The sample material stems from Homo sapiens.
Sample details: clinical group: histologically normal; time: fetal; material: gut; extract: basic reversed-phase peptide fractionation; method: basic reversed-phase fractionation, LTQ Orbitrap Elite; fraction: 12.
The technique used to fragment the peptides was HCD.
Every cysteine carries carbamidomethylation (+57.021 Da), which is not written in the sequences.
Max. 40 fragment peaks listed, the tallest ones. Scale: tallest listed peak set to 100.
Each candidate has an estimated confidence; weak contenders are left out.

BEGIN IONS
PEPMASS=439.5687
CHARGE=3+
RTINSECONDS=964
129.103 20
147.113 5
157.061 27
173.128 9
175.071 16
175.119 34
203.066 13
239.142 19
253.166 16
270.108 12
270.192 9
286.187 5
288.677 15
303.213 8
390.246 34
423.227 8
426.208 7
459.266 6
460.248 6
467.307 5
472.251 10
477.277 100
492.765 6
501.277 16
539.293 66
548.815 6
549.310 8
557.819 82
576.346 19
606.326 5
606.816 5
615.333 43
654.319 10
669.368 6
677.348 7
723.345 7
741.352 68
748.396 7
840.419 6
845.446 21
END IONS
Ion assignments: [(477.277, "y4"), (557.819, "y10++"), (741.352, "b7"), (615.333, "y11++"), (175.119, "y1"), (390.246, "y3"), (845.446, "y8"), (576.346, "y5"), (239.142, "y4++"), (501.277, "y9++"), (175.071, "a2"), (288.677, "y5++"), (203.066, "b2"), (270.108, "int. PGD"), (472.251, "b4"), (270.192, "int. LR"), (423.227, "y8++"), (549.310, "y10-NH3++"), (303.213, "y2"), (426.208, "int. RPGD"), (748.396, "y7"), (723.345, "b7-H2O"), (460.248, "y4-NH3"), (492.765, "y9-NH3++"), (459.266, "y4-H2O"), (548.815, "y10-H2O++"), (840.419, "b8"), (606.816, "y11-NH3++"), (606.326, "y11-H2O++"), (286.187, "y2-NH3")]
Best hit: SDLRPGDVSSKR - 99%
Modified residues: none
Precursor mass error: -0.1 ppm
Explained intensity: 78%
Source protein: Caldesmon (CALD1, Q05682)
Taxon: Homo sapiens
Neutral mass: 1315.684 Da
Order taken from the database: G6-D7